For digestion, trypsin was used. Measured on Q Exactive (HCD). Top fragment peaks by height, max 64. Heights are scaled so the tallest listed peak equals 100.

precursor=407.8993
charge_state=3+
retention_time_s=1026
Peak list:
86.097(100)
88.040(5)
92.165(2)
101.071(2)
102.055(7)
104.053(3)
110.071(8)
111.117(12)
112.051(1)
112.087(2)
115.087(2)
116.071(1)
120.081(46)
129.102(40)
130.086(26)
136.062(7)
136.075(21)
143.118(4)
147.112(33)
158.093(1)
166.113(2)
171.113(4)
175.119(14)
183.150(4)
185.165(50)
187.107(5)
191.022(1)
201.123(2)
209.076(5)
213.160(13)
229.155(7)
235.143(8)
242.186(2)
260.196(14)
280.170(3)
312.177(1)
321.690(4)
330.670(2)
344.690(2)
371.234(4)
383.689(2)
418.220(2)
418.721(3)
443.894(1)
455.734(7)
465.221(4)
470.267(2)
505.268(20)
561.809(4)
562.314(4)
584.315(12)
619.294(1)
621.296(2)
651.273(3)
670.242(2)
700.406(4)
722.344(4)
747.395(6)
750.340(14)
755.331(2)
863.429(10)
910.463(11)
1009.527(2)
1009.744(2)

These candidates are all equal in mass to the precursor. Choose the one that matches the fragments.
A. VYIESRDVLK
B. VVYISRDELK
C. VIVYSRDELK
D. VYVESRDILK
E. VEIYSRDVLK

(C)
The number of matched b and y ions is 5 for A, 5 for B, 9 for C, 3 for D and 5 for E.

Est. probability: 99%
Labelled peaks:
86.097	Imm-L/I
88.040	Imm-D
102.055	Imm-E
112.087	Imm-R-NH3
129.102	y1-H2O
130.086	y1-NH3
136.075	Imm-Y
147.112	y1
185.165	a2
213.160	b2
242.186	y2-H2O
260.196	y2
455.734	y7^2
505.268	y8^2
561.809	y9^2
562.314	y9^2 iso1
700.406	b6-H2O
747.395	y6
910.463	y7
1009.527	y8